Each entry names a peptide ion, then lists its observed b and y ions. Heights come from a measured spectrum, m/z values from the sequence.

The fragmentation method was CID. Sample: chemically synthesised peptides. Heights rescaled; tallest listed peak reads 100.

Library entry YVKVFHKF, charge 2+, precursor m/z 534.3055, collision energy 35
166.0863 = 5 "y(1)",
263.1390 = 12 "b(2)",
294.1812 = 10 "y(2)",
391.2340 = 4 "b(3)",
403.2396 = 19 "y(6)^2",
431.2401 = 6 "y(3)",
451.7660 = 100 "b(7)^2",
452.7738 = 7 "y(7)^2",
490.3024 = 11 "b(4)",
578.3085 = 8 "y(4)",
637.3708 = 4 "b(5)",
677.3770 = 13 "y(5)",
774.4297 = 16 "b(6)",
805.4719 = 33 "y(6)",
902.5247 = 4 "b(7)",
904.5403 = 2 "y(7)"

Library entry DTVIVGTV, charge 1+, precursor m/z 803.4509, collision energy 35
316.1503 = 7 "b(3)",
375.2238 = 9 "y(4)",
429.2344 = 33 "b(4)",
488.3079 = 12 "y(5)",
528.3028 = 68 "b(5)",
585.3243 = 25 "b(6)",
587.3763 = 7 "y(6)",
686.3719 = 100 "b(7)"

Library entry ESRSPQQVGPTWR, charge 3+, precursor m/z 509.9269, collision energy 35
279.1375 = 3 "b(5)^2",
280.1530 = 13 "y(4)^2",
308.6637 = 12 "y(5)^2",
343.1668 = 8 "b(6)^2",
358.1979 = 8 "y(6)^2",
361.1983 = 2 "y(2)",
407.1961 = 15 "b(7)^2",
422.2272 = 9 "y(7)^2",
456.7303 = 32 "b(8)^2",
462.2459 = 3 "y(3)",
485.2411 = 25 "b(9)^2",
486.2565 = 3 "y(8)^2",
534.7829 = 1 "y(9)^2",
557.2678 = 1 "b(5)",
559.2987 = 46 "y(4)",
578.2989 = 2 "y(10)^2",
616.3202 = 100 "y(5)",
656.3495 = 2 "y(11)^2",
685.3264 = 4 "b(6)",
715.3886 = 24 "y(6)",
813.3849 = 3 "b(7)",
843.4471 = 8 "y(7)",
969.4749 = 1 "b(9)"

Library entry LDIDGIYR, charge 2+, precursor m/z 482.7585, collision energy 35
175.1190 = 4 "y(1)",
229.1183 = 45 "b(2)",
338.1823 = 26 "y(2)",
342.2024 = 14 "b(3)",
368.7030 = 22 "y(6)^2",
426.2165 = 5 "y(7)^2",
451.2664 = 14 "y(3)",
457.2293 = 31 "b(4)",
508.2878 = 57 "y(4)",
514.2507 = 4 "b(5)",
623.3148 = 85 "y(5)",
627.3348 = 9 "b(6)",
736.3988 = 100 "y(6)",
790.3981 = 4 "b(7)",
851.4258 = 13 "y(7)"

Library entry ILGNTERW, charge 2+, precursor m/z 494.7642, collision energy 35
205.0972 = 18 "y(1)",
227.1754 = 29 "b(2)",
284.1969 = 4 "b(3)",
296.1479 = 1 "y(4)^2",
353.1694 = 2 "y(5)^2",
361.1983 = 12 "y(2)",
381.6801 = 2 "y(6)^2",
392.7192 = 8 "b(7)^2",
398.2398 = 5 "b(4)",
438.2221 = 14 "y(7)^2",
490.2408 = 2 "y(3)",
591.2885 = 9 "y(4)",
628.3301 = 2 "b(6)",
705.3315 = 5 "y(5)",
762.3529 = 100 "y(6)",
784.4312 = 27 "b(7)",
875.4370 = 8 "y(7)"

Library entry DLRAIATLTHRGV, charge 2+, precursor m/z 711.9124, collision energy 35
569.3406 = 1 "b(5)",
597.8569 = 2 "y(11)^2",
624.8622 = 6 "b(11)^2",
640.3777 = 1 "b(6)",
653.3729 = 3 "b(12)^2",
654.3989 = 100 "y(12)^2",
682.3995 = 2 "y(6)",
783.4471 = 1 "y(7)",
854.4843 = 3 "y(8)",
967.5684 = 2 "y(9)",
1038.6055 = 3 "y(10)"

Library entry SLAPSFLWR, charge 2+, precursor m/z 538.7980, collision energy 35
201.1234 = 27 "b(2)",
272.1605 = 35 "b(3)",
361.1983 = 4 "y(2)",
403.2214 = 61 "y(6)^2",
438.7400 = 74 "y(7)^2",
474.2823 = 3 "y(3)",
603.3137 = 2 "b(6)",
621.3508 = 2 "y(4)",
708.3828 = 2 "y(5)",
716.3978 = 3 "b(7)",
805.4355 = 100 "y(6)",
876.4727 = 45 "y(7)",
902.4771 = 3 "b(8)"

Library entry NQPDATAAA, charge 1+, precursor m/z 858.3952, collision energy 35
455.1885 = 6 "b(4)",
526.2256 = 3 "b(5)",
616.2937 = 84 "y(7)",
627.2733 = 23 "b(6)",
698.3104 = 43 "b(7)",
744.3522 = 2 "y(8)",
769.3475 = 100 "b(8)"